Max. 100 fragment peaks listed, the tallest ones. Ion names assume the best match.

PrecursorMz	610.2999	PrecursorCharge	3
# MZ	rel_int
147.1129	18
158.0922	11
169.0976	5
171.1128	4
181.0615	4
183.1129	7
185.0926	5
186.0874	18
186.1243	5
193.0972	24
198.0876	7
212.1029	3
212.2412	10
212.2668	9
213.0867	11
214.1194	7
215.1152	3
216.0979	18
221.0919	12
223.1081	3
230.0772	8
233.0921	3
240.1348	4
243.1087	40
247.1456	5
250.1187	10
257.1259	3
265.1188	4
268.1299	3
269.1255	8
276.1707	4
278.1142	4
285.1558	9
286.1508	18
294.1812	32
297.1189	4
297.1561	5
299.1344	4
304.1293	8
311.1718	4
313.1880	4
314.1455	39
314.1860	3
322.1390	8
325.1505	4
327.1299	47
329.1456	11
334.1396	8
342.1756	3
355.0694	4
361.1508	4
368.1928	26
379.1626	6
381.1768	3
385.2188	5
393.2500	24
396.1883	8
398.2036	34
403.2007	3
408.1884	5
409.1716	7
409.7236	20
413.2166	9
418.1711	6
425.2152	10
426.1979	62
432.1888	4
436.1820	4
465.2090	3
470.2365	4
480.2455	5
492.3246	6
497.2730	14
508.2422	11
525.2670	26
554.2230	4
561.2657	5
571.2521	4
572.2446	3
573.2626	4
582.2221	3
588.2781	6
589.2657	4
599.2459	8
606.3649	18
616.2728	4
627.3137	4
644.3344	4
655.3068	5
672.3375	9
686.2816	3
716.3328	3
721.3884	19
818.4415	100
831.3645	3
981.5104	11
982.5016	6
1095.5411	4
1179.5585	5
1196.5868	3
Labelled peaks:
m/z 147.1129: y1 +K
m/z 294.1812: y2 +F
m/z 393.2500: y3 +V
m/z 606.3649: y5 +NV
m/z 721.3884: y6 +D
m/z 818.4415: y7 +P
m/z 409.7236: y7++
m/z 981.5104: y8 +Y
m/z 1095.5411: y9 +N
m/z 1196.5868: y10 +T
m/z 243.1087: b3 +GAN
m/z 314.1455: b4 +A
m/z 413.2166: b5 +V
m/z 470.2365: b6 +G
m/z 276.1707: y2-H2O
m/z 1179.5585: y10-NH3
m/z 297.1189: b4-NH3
m/z 396.1883: b5-NH3
m/z 616.2728: b7-NH3
m/z 716.3328: b8-H2O
m/z 831.3645: b9-NH3
m/z 215.1152: a3
m/z 286.1508: a4
m/z 385.2188: a5
m/z 257.1259: ANA internal
m/z 285.1558: NAV internal
m/z 304.1293: GYT-H2O internal
m/z 313.1880: NVV internal
m/z 322.1390: GYT internal
m/z 327.1299: PDN internal
m/z 329.1456: DNV internal
m/z 342.1756: NAVG internal
m/z 361.1508: YTN-H2O internal
m/z 379.1626: YTN internal
m/z 426.1979: PDNV internal
m/z 436.1820: GYTN internal
m/z 525.2670: PDNVV internal
m/z 672.3375: PDNVVF internal
Potential peptides:
1) GANAVGYTNYPDNVVFK (very high)
Molecular formula: C83H121N21O26 | Theoretical neutral mass: 1827.8792 Da | Precursor error: -0.7 ppm | Explained intensity: 57% | Bonds covered: 13 of 16 | Protein match: Pyruvate carboxylase, mitochondrial (PC, P11498) | Species: Homo sapiens

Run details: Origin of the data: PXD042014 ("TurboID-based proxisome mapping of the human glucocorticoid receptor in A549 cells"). The sample was taken from Homo sapiens. Experimental condition: strain: A549; material: cells; extract: streptavidin pull-down of biotinylated proteins. Digestion of the proteins employed trypsin. The mass spectrometer used was Q Exactive HF, with HCD as the fragmentation method.